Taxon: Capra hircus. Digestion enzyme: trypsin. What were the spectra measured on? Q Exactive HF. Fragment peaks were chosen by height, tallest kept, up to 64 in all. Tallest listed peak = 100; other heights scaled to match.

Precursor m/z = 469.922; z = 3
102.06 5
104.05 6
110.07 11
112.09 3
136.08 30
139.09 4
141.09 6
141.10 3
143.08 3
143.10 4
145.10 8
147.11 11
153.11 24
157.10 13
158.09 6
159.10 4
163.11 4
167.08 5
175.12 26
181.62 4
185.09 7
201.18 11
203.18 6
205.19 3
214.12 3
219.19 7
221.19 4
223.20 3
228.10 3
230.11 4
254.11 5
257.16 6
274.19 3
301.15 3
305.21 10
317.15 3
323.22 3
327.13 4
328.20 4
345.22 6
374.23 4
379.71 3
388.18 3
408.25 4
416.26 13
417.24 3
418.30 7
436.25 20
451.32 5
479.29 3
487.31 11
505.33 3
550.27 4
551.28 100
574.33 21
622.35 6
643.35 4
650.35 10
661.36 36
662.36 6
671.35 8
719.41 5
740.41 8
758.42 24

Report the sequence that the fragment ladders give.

Precursor at m/z 469.922 and 3+, hence neutral mass 1406.744 Da.

Start at 19.018 (water plus a proton) and follow the y series from the C-terminus:
y1 175.12: +156.10 = R
y2 274.19: +99.07 = V
y3 345.22: +71.03 = A
y4 416.26: +71.04 = A
y6 574.33: +158.07 = perhaps A + S, or G + T (order unknown)
y7 661.36: +87.03 = S
y8 758.42: +97.06 = P
From the final y ion to the whole peptide (MH+): 649.33 = an open gap

b ions, from the N-terminus, starting at a proton (1.007):
b1 436.25: +435.24 = M with the terminal +304.21
b2 551.28: +115.03 = D
b3 650.35: +99.07 = V

Partial sequence: [iTRAQ8plex]-MDVPS(158.07 Da)AAVR.

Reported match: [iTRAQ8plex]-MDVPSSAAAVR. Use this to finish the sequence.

SA weighs 158.069, for the gap of 158.07.
The peptide's calculated mass is 1406.749 Da.

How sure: firm
Interpreted peaks: 551.28 [b2], 661.36 [y7], 175.12 [y1], 758.42 [y8], 574.33 [y6], 436.25 [b1], 416.26 [y4], 157.10 [int(PS-CO)], 650.35 [b3], 740.41 [y8-H2O], 185.09 [int(PS)], 345.22 [y3], 104.05 [imm. M], 257.16 [y2-NH3], 158.09 [y1-NH3], 622.35 [a3], 167.08 [int(PS-H2O)], 230.11 [int(SAA)], 328.20 [y3-NH3], 643.35 [y7-H2O], 274.19 [y2], 112.09 [imm. R-NH3], 379.71 [y8²⁺], 214.12 [int(AAA)], 143.08 [int(AA)], 317.15 [int(SSAA)], 301.15 [int(SAAA)]